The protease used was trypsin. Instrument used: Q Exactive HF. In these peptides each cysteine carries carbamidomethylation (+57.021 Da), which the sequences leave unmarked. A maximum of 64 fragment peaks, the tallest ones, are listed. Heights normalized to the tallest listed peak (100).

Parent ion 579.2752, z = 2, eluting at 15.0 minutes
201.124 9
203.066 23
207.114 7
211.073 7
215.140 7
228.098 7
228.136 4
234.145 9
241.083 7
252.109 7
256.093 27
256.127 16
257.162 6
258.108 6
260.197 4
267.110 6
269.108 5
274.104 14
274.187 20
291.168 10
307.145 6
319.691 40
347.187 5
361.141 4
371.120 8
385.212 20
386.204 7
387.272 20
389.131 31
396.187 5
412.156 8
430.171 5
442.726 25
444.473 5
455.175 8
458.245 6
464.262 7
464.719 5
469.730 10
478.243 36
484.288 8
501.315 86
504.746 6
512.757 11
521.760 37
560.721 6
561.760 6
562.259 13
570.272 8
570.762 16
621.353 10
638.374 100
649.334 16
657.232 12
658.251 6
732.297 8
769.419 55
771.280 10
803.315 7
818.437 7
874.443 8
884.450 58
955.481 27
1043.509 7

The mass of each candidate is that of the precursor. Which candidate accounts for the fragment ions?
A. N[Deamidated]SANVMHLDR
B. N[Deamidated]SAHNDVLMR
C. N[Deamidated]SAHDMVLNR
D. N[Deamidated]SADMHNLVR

N[Deamidated]SADMHNLVR (D). The b and y ion matches total 7 for A, 7 for B, 9 for C and 17 for D.

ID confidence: almost certain
Fragment ions:
mz,ion
274.187,y2
387.272,y3
501.315,y4
638.374,y5
319.691,y5++
769.419,y6
385.212,y6++
884.450,y7
442.726,y7++
955.481,y8
478.243,y8++
521.760,y9++
203.066,b2
274.104,b3
389.131,b4
657.232,b6
771.280,b7
257.162,y2-NH3
484.288,y4-NH3
621.353,y5-NH3
469.730,y8-NH3++
512.757,y9-H2O++
256.093,b3-H2O
371.120,b4-H2O
570.272,precursor-H2O++
570.762,precursor-NH3++
228.136,int. NL
252.109,int. HN
269.108,int. MH
455.175,int. ADMH
464.262,int. HNLV